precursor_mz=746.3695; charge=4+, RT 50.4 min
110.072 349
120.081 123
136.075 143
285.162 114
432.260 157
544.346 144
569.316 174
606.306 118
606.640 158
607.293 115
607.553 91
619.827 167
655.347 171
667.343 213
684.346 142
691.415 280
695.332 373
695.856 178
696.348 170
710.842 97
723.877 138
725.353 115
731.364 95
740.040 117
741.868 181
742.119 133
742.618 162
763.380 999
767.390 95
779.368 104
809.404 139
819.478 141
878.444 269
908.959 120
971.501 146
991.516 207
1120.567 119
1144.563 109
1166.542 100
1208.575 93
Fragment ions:
432.260 → y4
569.316 → y5
285.162 → y5 2+
684.346 → y6
971.501 → y9
619.827 → y12 2+
655.347 → y13 2+
723.877 → y14 2+
767.390 → y15 2+
908.959 → y17 2+
606.306 → y17 3+
1144.563 → y21 2+
763.380 → y21 3+
695.856 → y25 4+
695.332 → b6
1166.542 → b10
725.353 → b12 2+
667.343 → a6
741.868 → p-H2O 4+
742.119 → p-NH3 4+
110.072 → immonium H
136.075 → immonium Y
606.640 → y17 3+ isotope
Likeliest peptide: SDLELHPPNYPWSHAGPLSSLDHASVR, probability 90%
Formula: C133H196N38O41
Calculated mass: 2981.4420 Da
Mass error: +2.3 ppm
Share of listed intensity explained: 65%
Bond coverage: 11 of 26
Neutral mass: 2981.449 Da

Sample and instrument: The material is from Scophthalmus maximus. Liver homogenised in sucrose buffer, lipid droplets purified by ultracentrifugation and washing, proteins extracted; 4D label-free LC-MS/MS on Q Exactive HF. Experimental condition: material: liver lipid droplets; time: 48 hours post-injection; treatment: PBS injection (control). The peptides result from digestion with trypsin. Mass spectrometer: Q Exactive HF. Fragmentation method: HCD.